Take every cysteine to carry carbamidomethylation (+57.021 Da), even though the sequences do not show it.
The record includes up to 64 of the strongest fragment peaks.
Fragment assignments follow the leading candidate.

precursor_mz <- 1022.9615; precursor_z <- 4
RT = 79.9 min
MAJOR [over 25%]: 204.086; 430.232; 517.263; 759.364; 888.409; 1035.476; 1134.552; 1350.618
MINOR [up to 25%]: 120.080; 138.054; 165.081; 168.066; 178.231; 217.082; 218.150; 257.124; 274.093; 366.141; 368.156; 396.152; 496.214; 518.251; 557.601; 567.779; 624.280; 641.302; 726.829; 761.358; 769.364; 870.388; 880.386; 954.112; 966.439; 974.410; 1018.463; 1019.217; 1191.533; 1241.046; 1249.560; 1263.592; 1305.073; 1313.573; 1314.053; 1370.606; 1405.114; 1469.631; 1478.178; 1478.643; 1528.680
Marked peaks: y2 +AK at 218.150, y4 +PD at 430.232, y5 +S at 517.263, y7 +NQ at 759.364, y8 +E at 888.409, y9 +F at 1035.476, y9 2+ at 518.251, y10 +V at 1134.552, y10 2+ at 567.779, y11 +E at 1263.592, y12 +S at 1350.618, b2 +QQ at 257.124, b5 +QQQ at 641.302, b6 +Q at 769.364, b15 2+ at 966.439, b19 2+ at 1191.533, b21 2+ +DE at 1313.573, y8-H2O at 870.388, b3-NH3 at 368.156, b4-NH3 at 496.214, b5-NH3 at 624.280, b7-NH3 at 880.386, b21-NH3 2+ at 1305.073, b23-NH3 2+ at 1405.114, b24-NH3 2+ at 1469.631, prec-H2O 4+ at 1018.463, SE internal at 217.082, imm(F) at 120.080
Proposed peptide: QQQQQQQQQQQEQQHSSFEDELSEVFENQSPDAK
P(correct): 0.90
PTMs: none | Theoretical neutral mass: 4087.8016 Da | Mass error: +3.7 ppm | Explained intensity: 70% | Bonds covered: 15 of 33 | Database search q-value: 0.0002 | Precursor neutral mass: 4087.817 Da | Order taken from the database: Q7-H15, S16-E19, D20-E21, N28-Q29, P31-D32, A33-K34

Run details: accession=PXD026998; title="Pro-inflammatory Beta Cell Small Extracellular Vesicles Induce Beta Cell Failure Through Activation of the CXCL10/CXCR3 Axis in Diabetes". The sample originates from Mus musculus. Recorded for this sample: strain: MIN6; material: small extracellular vesicles from beta cells. Protease: trypsin. Peptides were fragmented with HCD and the spectra were recorded on Orbitrap Fusion Lumos.